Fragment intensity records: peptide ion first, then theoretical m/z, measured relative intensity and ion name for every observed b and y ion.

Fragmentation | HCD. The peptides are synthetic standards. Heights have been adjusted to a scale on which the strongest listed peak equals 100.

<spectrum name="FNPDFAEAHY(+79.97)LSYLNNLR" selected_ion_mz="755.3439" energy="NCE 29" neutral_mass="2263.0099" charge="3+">
<moz>175.12 262.12 516.29 629.37 686.82 722.34 786.86 792.44 822.38 879.47 895.92 953.43 992.55 1001.96 1235.58</moz>
<I>3 27 15 11 3 4 5 10 19 13 24 22 8 100 4</I>
<label>"y1" "b2" "y4" "y5" "y10++" "y11++" "y12++" "y6" "y13++" "y7" "y14++" "y15++" "y8" "y16++" "y9"</label>
</spectrum>

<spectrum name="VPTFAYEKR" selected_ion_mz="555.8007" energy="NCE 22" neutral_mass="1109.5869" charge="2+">
<moz>175.12 197.13 298.18 303.21 407.22 432.26 445.24 457.74 506.27 516.28 595.32 666.36 808.39 813.43 914.47 936.48 1011.53</moz>
<I>4 8 4 13 2 2 3 14 100 3 7 10 8 9 20 2 4</I>
<label>"y1" "b2" "b3" "y2" "y6++" "y3" "b4" "y7++" "y8++" "b5" "y4" "y5" "b7" "y6" "y7" "b8" "y8"</label>
</spectrum>

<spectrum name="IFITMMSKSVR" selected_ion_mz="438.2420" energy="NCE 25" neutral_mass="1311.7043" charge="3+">
<moz>175.12 261.16 354.20 361.22 419.72 470.24 489.31 526.78 576.35 600.32 707.39 838.43 939.48</moz>
<I>4 21 4 4 15 48 3 100 13 70 15 15 18</I>
<label>"y1" "b2" "y6++" "y3" "y7++" "y8++" "y4" "y9++" "y5" "y10++" "y6" "y7" "y8"</label>
</spectrum>